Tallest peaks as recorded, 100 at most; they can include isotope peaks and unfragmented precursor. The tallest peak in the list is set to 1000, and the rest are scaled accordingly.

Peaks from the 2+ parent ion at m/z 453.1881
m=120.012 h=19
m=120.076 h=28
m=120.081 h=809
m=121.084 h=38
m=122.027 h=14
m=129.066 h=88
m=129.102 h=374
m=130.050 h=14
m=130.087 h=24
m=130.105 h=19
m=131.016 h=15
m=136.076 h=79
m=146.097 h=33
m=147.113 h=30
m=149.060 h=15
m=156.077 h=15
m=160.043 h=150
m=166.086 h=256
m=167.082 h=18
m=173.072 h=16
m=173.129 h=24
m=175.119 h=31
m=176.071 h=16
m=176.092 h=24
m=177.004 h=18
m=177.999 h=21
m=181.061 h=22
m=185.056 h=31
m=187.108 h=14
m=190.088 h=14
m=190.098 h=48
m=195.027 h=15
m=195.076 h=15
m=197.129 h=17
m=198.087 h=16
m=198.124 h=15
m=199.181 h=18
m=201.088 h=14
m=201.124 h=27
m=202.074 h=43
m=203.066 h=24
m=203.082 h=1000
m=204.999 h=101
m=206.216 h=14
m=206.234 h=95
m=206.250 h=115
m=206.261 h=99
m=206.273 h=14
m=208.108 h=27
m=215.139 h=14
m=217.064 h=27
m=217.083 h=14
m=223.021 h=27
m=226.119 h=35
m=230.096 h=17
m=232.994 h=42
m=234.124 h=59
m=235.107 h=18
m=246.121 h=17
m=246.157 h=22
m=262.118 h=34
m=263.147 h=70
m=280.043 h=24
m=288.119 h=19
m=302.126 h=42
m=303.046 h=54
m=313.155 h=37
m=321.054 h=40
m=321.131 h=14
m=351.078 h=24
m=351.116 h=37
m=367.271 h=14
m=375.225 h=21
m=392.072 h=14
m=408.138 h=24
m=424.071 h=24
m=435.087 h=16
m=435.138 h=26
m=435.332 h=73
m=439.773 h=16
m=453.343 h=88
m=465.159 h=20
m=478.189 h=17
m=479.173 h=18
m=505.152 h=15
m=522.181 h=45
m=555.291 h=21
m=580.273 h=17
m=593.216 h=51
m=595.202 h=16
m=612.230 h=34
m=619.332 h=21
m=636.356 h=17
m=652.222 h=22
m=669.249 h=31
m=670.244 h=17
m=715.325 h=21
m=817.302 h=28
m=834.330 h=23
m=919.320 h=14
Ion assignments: no assignments
Rank 1: unknown

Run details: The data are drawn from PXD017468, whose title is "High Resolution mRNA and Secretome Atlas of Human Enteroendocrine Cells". The sample material stems from Homo sapiens. The sample: material: organoid conditioned medium; treatment: forskolin; dose: 10 µM; time: 24 h secretion after 5 days differentiation; extract: 10 kDa filtrate, endogenous peptides. Protein cleavage by trypsin. How were the spectra acquired? On Q Exactive HF, using HCD.